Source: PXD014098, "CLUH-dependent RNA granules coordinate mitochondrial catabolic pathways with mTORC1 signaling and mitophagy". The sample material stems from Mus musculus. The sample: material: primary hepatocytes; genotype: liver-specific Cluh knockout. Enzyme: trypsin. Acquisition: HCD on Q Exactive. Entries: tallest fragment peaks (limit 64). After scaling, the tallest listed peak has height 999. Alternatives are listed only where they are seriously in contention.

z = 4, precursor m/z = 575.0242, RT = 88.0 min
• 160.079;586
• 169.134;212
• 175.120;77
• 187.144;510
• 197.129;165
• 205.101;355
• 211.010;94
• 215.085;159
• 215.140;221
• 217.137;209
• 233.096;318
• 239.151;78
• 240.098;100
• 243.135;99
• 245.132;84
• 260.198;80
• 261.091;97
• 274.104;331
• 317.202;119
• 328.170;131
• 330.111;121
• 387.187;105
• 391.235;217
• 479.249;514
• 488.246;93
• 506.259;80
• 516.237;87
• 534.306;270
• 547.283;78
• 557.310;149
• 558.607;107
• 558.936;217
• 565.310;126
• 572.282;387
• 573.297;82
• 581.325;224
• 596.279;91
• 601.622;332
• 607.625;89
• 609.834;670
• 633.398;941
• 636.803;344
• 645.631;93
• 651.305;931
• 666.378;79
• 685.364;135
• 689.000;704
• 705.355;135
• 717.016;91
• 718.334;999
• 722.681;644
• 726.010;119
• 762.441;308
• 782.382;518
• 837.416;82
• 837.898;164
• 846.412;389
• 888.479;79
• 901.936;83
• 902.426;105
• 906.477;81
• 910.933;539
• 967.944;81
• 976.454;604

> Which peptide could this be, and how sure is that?
MTIMEQKYEGEYRYVNSR, probability 0.99

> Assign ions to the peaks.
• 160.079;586 ?
• 169.134;212 ?
• 175.120;77 y1+
• 187.144;510 internal TI-CO
• 197.129;165 internal TI-H2O
• 205.101;355 a2+
• 211.010;94 ?
• 215.085;159 b2-H2O+
• 215.140;221 internal TI
• 217.137;209 internal IM-CO
• 233.096;318 b2+
• 239.151;78 ?
• 240.098;100 ?
• 243.135;99 ?
• 245.132;84 internal IM
• 260.198;80 ?
• 261.091;97 internal ME
• 274.104;331 ?
• 317.202;119 ?
• 328.170;131 b3-H2O+
• 330.111;121 ?
• 387.187;105 ?
• 391.235;217 ?
• 479.249;514 y7++
• 488.246;93 ?
• 506.259;80 ?
• 516.237;87 ?
• 534.306;270 ?
• 547.283;78 ?
• 557.310;149 ?
• 558.607;107 ?
• 558.936;217 ?
• 565.310;126 ?
• 572.282;387 y9++
• 573.297;82 ?
• 581.325;224 ?
• 596.279;91 ?
• 601.622;332 ?
• 607.625;89 y14+++
• 609.834;670 ?
• 633.398;941 ?
• 636.803;344 y10++
• 645.631;93 ?
• 651.305;931 y15+++
• 666.378;79 ?
• 685.364;135 ?
• 689.000;704 y16+++
• 705.355;135 ?
• 717.016;91 ?
• 718.334;999 y11++
• 722.681;644 y17+++
• 726.010;119 ?
• 762.441;308 ?
• 782.382;518 y12++
• 837.416;82 ?
• 837.898;164 y13-NH3++
• 846.412;389 y13++
• 888.479;79 ?
• 901.936;83 y14-H2O++
• 902.426;105 y14-NH3++
• 906.477;81 ?
• 910.933;539 y14++
• 967.944;81 y15-NH3++
• 976.454;604 y15++

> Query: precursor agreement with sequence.
Since the calculated m/z is 575.0227, the error works out to +2.6 ppm.

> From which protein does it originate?
ATP-binding cassette sub-family D member 3 (Abcd3, P55096), residues 254 to 271.